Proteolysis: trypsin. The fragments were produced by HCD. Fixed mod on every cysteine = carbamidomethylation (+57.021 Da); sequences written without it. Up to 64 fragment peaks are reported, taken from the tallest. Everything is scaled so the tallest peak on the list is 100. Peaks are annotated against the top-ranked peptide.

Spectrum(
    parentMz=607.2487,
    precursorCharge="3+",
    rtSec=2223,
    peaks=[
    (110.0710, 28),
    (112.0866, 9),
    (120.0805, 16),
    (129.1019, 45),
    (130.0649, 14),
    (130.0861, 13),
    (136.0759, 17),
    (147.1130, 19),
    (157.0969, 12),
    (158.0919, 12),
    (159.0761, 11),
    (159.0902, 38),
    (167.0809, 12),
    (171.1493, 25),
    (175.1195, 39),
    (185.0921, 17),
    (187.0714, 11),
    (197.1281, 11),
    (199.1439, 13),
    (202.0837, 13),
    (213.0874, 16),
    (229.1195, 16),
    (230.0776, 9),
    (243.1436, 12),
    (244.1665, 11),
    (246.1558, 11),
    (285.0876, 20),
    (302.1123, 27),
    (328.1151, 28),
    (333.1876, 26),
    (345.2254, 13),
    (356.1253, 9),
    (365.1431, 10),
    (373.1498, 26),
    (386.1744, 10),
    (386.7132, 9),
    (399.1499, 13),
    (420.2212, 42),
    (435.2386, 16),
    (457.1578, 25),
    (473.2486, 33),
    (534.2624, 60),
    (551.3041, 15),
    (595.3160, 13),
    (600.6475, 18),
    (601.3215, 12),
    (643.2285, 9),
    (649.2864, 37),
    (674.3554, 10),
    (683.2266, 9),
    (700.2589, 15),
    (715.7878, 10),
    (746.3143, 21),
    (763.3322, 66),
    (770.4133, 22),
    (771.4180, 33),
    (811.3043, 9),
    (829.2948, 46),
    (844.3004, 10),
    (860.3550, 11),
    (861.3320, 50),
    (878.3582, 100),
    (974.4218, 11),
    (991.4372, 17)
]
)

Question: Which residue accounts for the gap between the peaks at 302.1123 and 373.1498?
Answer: Subtraction gives 71.0375, which matches the residue mass of alanine (A) (71.0371).

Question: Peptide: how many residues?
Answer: The peptide has 16 residues.

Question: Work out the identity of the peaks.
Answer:
175.1195,y1+
246.1558,y2+
333.1876,y3+
420.2212,y4+
534.2624,y5+
649.2864,y6+
763.3322,y7+
878.3582,y8+
991.4372,y9+
302.1123,b2+
373.1498,b3+
700.2589,b6+
829.2948,b7+
158.0919,y1-NH3+
746.3143,y7-NH3+
860.3550,y8-H2O+
861.3320,y8-NH3+
974.4218,y9-NH3+
715.7878,y13-NH3++
159.0761,internal SA
185.0921,internal PD-CO
187.0714,internal DA
202.0837,internal NS
213.0874,internal PD
229.1195,internal LD
230.0776,internal DN
328.1151,internal PDD
399.1499,internal DAPD
457.1578,internal PDDE
112.0866,immonium R-NH3
159.0902,immonium W

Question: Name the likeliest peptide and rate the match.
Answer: WDAPDDELDNDNSSAR 0.99

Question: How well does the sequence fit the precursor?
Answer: Theoretical m/z = 607.2504, thus error = -2.7 ppm.

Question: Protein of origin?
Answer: Spectrin beta chain, erythrocytic (SPTB, P11277, Homo sapiens), residues 23 to 38 (other genes whose proteins hold it: 1).

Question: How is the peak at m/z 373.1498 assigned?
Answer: m/z 373.1498 is identified as b3+, representing the first 3 residues (WDA), charge 1+.

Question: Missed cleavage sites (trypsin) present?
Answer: Count: 0.